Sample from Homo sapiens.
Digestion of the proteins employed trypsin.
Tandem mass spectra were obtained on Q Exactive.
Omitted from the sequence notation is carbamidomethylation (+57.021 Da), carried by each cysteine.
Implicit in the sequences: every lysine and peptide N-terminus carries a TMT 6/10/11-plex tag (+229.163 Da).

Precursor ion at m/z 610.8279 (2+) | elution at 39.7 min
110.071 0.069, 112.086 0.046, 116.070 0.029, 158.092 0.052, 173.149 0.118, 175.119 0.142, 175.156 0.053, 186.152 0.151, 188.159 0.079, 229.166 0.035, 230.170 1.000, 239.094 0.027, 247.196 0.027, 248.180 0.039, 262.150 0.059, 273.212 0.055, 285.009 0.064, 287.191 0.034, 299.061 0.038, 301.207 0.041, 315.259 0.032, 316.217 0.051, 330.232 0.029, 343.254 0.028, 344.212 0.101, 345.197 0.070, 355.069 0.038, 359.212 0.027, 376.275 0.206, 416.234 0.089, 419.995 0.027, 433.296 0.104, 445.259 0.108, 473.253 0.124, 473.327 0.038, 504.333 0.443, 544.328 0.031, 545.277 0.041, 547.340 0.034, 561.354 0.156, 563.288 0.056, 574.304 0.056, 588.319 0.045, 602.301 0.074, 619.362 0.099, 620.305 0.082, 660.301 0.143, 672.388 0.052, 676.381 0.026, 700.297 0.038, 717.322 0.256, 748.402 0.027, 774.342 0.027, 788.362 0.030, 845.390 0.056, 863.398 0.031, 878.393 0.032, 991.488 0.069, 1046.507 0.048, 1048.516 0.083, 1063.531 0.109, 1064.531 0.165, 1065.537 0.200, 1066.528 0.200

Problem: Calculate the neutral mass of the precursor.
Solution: Applying (m/z − 1.00728) × 2 yields 1219.641 Da.

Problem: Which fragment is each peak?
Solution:
y1 +K: 376.275
y2 +G: 433.296
y3 +A: 504.333
y4 +D: 619.362
y5 +E: 748.402
b1 +N: 344.212
b2 +E: 473.253
b3 +E: 602.301
b4 +D: 717.322
b5 +A: 788.362
b6 +G: 845.390
b4-NH3: 700.297
a1: 316.217
a2: 445.259
a3: 574.304
cleaved tag: 230.170

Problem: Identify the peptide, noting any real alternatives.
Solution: NEEDAGK
Estimated confidence: 0.99

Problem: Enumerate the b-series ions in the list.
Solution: b1, b2, b3, b4, b5 and b6.

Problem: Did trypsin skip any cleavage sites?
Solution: It has none.

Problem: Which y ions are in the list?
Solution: y1, y2, y3, y4 and y5.

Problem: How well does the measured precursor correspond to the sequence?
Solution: The theoretical m/z is 610.8298, which gives an error of -3.1 ppm.